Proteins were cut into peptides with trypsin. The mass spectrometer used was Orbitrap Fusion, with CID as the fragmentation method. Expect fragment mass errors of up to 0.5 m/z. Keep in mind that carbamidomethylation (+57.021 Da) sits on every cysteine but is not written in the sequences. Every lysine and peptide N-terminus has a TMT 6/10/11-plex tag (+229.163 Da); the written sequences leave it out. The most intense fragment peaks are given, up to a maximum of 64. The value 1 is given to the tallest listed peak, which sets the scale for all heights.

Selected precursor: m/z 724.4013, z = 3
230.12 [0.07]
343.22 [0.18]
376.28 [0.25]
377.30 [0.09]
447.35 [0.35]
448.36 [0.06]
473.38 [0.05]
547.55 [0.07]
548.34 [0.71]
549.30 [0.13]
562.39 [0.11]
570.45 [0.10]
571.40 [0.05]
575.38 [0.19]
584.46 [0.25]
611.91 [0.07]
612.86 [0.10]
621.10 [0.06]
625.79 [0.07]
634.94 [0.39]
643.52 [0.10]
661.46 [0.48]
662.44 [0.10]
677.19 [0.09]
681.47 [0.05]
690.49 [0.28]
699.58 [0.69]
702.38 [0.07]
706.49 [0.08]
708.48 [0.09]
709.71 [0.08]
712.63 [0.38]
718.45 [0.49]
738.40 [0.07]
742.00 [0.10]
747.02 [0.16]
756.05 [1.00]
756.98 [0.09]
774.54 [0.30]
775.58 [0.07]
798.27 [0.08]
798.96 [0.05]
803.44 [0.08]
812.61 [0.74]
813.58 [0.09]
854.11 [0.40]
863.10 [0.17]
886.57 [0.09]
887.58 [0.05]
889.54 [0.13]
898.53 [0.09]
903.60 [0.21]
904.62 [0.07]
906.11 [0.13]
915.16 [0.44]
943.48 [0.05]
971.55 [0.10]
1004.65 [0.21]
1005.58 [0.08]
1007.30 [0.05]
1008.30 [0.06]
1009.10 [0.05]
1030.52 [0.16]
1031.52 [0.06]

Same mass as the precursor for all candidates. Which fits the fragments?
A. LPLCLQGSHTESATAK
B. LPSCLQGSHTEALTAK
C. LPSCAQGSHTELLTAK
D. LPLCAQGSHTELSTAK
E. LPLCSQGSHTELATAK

Answer: C

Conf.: 0.99
Annotated peaks: b12 2+ at 756.05, b13 2+ at 812.61, y3 at 548.34, b11 2+ at 699.58, prec-H2O 3+ at 718.45, y4 at 661.46, y15 2+ at 915.16, b14-H2O 2+ at 854.11, b10 2+ at 634.94, y2 at 447.35, y5 at 774.54, b11-H2O 2+ at 690.49, b9 2+ at 584.46, y1 at 376.28, y6 at 903.60, y7 at 1004.65, b9-H2O 2+ at 575.38, b1 at 343.22, b14 2+ at 863.10, b12-H2O 2+ at 747.02, b8 at 1030.52, y3 isotope at 549.30, y15-H2O 2+ at 906.11, b15-H2O 2+ at 889.54, y8-H2O 2+ at 562.39, y4 isotope at 662.44, y10 2+ at 643.52, b6 or y6-NH3 at 886.57, b15 2+ at 898.53, y1 isotope at 377.30, b13-H2O 2+ at 803.44, y7 isotope at 1005.58, y6 isotope at 904.62, y5 isotope at 775.58, b10-H2O 2+ at 625.79, b8 isotope at 1031.52, y2 isotope at 448.36, b7 at 943.48